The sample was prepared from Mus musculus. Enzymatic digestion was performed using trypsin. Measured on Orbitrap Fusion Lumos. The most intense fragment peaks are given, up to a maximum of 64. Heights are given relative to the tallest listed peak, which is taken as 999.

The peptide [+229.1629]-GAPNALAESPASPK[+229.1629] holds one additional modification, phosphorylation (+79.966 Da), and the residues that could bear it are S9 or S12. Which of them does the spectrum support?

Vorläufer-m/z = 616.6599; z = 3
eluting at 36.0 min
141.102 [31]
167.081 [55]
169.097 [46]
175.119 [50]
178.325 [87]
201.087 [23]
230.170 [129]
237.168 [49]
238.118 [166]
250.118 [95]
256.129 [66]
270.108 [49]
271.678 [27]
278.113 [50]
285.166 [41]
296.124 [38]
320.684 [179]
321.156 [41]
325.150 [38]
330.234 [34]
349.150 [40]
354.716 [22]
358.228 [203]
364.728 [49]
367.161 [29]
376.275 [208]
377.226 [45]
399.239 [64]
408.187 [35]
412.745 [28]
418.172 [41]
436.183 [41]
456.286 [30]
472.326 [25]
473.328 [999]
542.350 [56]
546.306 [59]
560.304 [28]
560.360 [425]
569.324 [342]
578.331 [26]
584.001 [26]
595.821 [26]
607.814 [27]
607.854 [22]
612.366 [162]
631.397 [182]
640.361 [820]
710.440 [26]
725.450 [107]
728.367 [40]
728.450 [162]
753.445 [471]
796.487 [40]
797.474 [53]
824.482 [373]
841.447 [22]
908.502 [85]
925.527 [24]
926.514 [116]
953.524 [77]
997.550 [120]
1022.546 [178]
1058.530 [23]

The modification sits at S9, so the peptide is [+229.1629]-GAPNALAES[+79.9663]PASPK[+229.1629]. On the basis of y3 at 560.360, y4 at 631.397 and y5 at 728.450, the site that fits is S9, not S12.

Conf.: very strong
Annotation: {"141.102": "AP-CO internal", "169.097": "AP internal", "201.087": "AE internal", "230.170": "whole tag", "237.168": "y2++", "238.118": "PAS-H2O internal", "256.129": "PAS internal", "271.678": "y3-H2O++", "330.234": "a2", "358.228": "b2", "364.728": "y5++", "376.275": "y1", "399.239": "y6-H3PO4++", "473.328": "y2", "542.350": "y3-H2O", "560.360": "y3", "569.324": "b4", "584.001": "parent-H3PO4+++", "612.366": "a5", "631.397": "y4", "640.361": "b5", "710.440": "y5-H2O", "725.450": "a6", "728.450": "y5", "753.445": "b6", "796.487": "a7", "797.474": "y6-H3PO4", "824.482": "b7", "925.527": "a8", "926.514": "y7-H3PO4", "953.524": "b8", "997.550": "y8-H3PO4", "1022.546": "b9-H3PO4"}